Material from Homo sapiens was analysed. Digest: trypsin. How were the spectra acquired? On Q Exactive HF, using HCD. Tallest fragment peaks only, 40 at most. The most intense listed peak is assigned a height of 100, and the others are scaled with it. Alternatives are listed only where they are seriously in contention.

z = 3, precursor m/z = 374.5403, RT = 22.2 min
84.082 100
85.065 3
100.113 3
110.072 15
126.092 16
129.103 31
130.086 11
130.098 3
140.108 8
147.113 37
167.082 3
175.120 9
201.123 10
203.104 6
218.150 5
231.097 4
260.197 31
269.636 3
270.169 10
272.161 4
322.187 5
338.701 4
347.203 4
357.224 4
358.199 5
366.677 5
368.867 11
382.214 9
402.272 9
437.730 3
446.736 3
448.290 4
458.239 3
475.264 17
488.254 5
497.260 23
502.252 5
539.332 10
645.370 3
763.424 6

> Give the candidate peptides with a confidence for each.
* KTESHHK[Propionyl]AK	90%

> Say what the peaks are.
ion	m/z
K-NH3 immonium	84.082
H immonium	110.072
y1-H2O	129.103
y1-NH3	130.086
y1	147.113
y2-NH3	201.123
y2	218.150
y4^2	270.169
y5^2	338.701
precursor-NH3^3	368.867
y6^2	382.214
y3	402.272
y7-H2O^2	437.730
y7^2	446.736
b8^2	488.254
y8^2	497.260
y4	539.332
y6	763.424

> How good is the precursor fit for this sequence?
Theory gives m/z 374.5402; the error is then +0.1 ppm.

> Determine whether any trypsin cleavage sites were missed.
Total missed: 1 (after K1).

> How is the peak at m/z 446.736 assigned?
The annotation at m/z 446.736 is y7^2, which stands for the last 7 residues (ESHHKAK), charge 2+.